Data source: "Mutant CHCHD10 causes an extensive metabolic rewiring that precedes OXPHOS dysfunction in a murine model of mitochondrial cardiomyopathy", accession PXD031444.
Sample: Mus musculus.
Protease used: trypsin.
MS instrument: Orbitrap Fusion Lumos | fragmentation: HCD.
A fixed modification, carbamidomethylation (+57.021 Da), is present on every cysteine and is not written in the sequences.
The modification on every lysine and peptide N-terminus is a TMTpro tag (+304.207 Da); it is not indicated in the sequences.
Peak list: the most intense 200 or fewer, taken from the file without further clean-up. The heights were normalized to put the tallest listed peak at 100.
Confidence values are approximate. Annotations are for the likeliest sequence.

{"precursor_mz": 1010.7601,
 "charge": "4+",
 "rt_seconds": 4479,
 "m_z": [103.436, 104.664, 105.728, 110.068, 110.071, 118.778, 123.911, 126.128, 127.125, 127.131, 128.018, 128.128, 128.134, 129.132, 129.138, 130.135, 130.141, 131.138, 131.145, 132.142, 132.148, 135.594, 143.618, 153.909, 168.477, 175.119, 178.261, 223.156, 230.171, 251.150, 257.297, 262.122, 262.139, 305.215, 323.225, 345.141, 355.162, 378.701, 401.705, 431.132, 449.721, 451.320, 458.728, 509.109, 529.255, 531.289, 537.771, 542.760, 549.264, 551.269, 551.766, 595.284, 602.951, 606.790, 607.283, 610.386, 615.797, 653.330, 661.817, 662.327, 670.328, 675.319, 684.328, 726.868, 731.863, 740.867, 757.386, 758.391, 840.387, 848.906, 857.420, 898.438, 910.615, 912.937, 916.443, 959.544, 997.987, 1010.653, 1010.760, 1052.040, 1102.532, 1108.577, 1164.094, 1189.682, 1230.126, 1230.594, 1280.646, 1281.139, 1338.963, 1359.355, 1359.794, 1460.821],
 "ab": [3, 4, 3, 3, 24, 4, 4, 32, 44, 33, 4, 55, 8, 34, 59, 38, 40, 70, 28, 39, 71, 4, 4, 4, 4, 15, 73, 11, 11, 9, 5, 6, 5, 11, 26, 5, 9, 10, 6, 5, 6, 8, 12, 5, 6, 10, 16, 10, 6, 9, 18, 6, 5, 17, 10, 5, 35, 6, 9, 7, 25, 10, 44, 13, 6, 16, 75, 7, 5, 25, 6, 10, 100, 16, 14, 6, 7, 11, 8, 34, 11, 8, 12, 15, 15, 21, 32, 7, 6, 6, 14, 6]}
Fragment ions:
y1	175.12
y4	531.29
y6	757.39
y7	1189.68
y9	1359.79
y15^2	1052.04
y16^2	1108.58
y18^2	1230.13
y19^2	1280.65
b5^2	401.71
b6	916.44
b6^2	458.73
b7	1102.53
b7^2	551.77
b8	1230.59
b8^2	615.80
b9^2	684.33
b10^2	740.87
b12^2	848.91
b13^2	912.94
b15^2	997.99
y17-NH3^2	1164.09
b6-H2O	898.44
b6-H2O^2	449.72
b7-H2O^2	542.76
b8-H2O^2	606.79
b8-NH3^2	607.28
b9-H2O^2	675.32
b10-H2O^2	731.86
b12-NH3^2	840.39
parent^4	1010.76
internal HI-CO	223.16
internal HI	251.15
internal TDQ	345.14
internal PEQ	355.16
imm H	110.07
whole tag	305.22
tag reporter	126.13
tag reporter	127.13
tag reporter	127.13
tag reporter	128.13
tag reporter	128.13
tag reporter	129.13
tag reporter	129.14
tag reporter	130.14
tag reporter	130.14
tag reporter	131.14
tag reporter	131.15
tag reporter	132.14
tag reporter	132.15
y6 isotope	758.39
y19^2 isotope	1281.14
Best candidate: EGSSHNWQHITDQIGMFCFTGLKPEQVER (99%)
Elemental formula: C165[13C]14H273N45[15N]4O53S2
Error: +3.6 ppm
Bond coverage: 16 of 28
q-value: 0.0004
Species: Mus musculus
Measured neutral mass: 4039.011 Da
Order not fixed by the main ion series: E1-H5, M16-T20, G21-L22, P24-E25, Q26-E28